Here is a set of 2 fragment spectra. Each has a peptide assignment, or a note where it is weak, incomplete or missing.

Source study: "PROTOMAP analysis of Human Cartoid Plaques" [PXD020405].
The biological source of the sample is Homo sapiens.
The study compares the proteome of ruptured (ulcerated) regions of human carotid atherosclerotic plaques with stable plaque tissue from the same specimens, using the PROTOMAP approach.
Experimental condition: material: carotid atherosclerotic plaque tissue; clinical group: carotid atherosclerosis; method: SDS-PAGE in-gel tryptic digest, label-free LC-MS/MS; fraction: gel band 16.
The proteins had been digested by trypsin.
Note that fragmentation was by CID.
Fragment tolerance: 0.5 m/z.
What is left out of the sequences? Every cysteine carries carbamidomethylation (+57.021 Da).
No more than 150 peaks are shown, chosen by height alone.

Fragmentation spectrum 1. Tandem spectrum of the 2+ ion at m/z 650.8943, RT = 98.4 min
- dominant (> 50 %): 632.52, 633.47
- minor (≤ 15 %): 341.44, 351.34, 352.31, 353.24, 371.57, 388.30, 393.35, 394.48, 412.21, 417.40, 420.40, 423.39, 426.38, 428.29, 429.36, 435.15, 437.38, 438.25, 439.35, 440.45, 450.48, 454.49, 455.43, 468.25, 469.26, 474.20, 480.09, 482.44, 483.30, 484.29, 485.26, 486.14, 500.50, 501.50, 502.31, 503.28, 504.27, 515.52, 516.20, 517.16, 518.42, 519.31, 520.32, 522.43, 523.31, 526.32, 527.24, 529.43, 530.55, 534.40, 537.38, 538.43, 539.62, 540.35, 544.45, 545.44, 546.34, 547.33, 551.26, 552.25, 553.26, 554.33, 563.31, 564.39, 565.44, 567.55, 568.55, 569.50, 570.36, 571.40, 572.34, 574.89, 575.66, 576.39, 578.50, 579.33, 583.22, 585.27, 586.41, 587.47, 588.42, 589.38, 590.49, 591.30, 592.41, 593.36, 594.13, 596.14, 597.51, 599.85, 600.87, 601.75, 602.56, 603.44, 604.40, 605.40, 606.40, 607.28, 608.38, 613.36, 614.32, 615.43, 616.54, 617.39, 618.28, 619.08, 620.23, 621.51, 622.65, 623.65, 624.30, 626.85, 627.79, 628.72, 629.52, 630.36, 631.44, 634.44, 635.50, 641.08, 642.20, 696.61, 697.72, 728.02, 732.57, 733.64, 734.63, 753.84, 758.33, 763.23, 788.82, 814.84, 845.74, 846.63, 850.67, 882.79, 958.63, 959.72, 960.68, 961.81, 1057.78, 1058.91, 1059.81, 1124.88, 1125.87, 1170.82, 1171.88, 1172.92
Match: QLVLNVSKMLR
P(correct): 90%
Chemical formula: C57H105N17O15S | From protein: Tubulinyl-Tyr carboxypeptidase 2 (VASH2, Q86V25) | Position in protein: 266-276
Labelled peaks:
b4 454.49

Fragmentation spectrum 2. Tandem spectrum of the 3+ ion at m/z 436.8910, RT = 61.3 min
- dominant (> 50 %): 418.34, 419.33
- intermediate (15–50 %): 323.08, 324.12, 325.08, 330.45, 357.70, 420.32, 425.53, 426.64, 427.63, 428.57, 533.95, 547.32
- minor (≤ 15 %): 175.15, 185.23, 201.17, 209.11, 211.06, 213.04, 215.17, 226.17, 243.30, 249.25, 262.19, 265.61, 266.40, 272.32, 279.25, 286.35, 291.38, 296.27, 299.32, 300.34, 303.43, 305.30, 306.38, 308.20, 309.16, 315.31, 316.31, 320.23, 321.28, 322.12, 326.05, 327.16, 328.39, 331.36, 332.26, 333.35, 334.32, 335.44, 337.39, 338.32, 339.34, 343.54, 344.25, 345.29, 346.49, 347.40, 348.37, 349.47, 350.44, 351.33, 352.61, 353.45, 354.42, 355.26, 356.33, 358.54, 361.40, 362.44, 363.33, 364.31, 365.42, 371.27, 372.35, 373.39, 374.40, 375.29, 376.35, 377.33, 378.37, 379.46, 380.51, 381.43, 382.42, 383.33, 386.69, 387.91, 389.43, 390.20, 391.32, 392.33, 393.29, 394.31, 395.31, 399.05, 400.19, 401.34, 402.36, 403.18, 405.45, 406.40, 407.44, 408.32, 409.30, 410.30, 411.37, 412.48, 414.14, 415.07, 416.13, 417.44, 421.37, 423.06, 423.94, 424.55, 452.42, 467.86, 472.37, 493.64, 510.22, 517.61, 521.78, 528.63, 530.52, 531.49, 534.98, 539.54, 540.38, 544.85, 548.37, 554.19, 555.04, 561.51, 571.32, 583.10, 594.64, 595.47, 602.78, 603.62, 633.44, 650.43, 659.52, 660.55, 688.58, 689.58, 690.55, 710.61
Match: LVRCNAHGEPR
P(correct): 50%
Labelled peaks:
y1 175.15
b5^2 322.12
b6^2 357.70
y3 401.34
b7^2 426.64